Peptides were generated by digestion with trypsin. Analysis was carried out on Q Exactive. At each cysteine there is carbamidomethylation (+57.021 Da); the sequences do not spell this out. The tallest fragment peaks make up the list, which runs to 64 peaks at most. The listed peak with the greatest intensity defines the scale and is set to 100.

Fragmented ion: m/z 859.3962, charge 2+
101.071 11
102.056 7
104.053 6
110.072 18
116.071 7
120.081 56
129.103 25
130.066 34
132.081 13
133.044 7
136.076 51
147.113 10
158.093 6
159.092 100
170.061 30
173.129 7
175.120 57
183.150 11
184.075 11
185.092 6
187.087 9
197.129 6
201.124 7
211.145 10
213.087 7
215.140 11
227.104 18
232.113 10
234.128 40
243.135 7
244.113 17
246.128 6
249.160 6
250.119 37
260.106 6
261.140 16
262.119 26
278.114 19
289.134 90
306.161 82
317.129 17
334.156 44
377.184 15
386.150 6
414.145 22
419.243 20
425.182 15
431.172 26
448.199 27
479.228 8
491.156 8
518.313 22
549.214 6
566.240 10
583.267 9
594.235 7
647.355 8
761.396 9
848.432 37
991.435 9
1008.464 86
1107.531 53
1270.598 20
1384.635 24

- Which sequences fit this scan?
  {"WFNYVCSNEVLMR": 0.99}

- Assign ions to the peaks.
  - y1 +R, 175.120
- y2 +M, 306.161
- y3 +L, 419.243
- y4 +V, 518.313
- y5 +E, 647.355
- y6 +N, 761.396
- y7 +S, 848.432
- y8 +C, 1008.464
- y9 +V, 1107.531
- y10 +Y, 1270.598
- y11 +N, 1384.635
- b2 +WF, 334.156
- b3 +N, 448.199
- y1-17, 158.093
- y2-17, 289.134
- y8-17, 991.435
- b3-17, 431.172
- b4-17, 594.235
- int(VC-28), 232.113
- int(NY-28), 250.119
- int(VC), 260.106
- int(FN), 262.119
- int(NY), 278.114
- int(NYV), 377.184
- int(FNY), 425.182
- int(CSNE), 491.156
- immonium E, 102.056
- immonium M, 104.053
- immonium F, 120.081
- immonium C(cam), 133.044
- immonium Y, 136.076
- immonium W, 159.092

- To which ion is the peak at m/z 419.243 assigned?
  That's y3 at m/z 419.243, in other words the last 3 residues (LMR), charge 1+.

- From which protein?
  Vacuolar protein sorting-associated protein 17 (NCU07020, Q7S9B5), residues 269 to 281.